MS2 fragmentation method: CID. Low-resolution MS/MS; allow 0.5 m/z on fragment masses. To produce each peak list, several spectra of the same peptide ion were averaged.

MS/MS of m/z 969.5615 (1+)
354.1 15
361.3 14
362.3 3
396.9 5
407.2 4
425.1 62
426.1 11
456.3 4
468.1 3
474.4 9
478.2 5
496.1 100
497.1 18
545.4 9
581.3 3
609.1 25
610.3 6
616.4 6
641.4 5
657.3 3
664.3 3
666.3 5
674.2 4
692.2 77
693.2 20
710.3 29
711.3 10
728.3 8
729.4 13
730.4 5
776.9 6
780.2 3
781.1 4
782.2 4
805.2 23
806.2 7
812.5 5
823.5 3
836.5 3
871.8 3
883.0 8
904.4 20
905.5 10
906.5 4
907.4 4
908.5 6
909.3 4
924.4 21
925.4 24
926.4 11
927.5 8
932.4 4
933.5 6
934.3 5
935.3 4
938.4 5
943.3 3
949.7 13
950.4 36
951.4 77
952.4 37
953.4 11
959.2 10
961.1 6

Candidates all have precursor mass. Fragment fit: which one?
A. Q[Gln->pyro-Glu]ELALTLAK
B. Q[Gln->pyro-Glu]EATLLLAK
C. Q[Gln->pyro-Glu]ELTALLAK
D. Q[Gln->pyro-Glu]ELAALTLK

D - Q[Gln->pyro-Glu]ELAALTLK. Ion types: b and y; matched: 6 for A, 2 for B, 4 for C and 11 for D.

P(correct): 99%
Assignments: b3 354.1, y3 361.3, y3 13C 362.3, b4 425.1, b4 13C 426.1, y4 474.4, b5 496.1, b5 13C 497.1, y5 545.4, b6 609.1, b7-H2O 692.2, b7-H2O 13C 693.2, b7 710.3, b7 13C 711.3, y7 729.4, y7 13C 730.4, b8-H2O 805.2, b8-H2O 13C 806.2, prec-H2O 951.4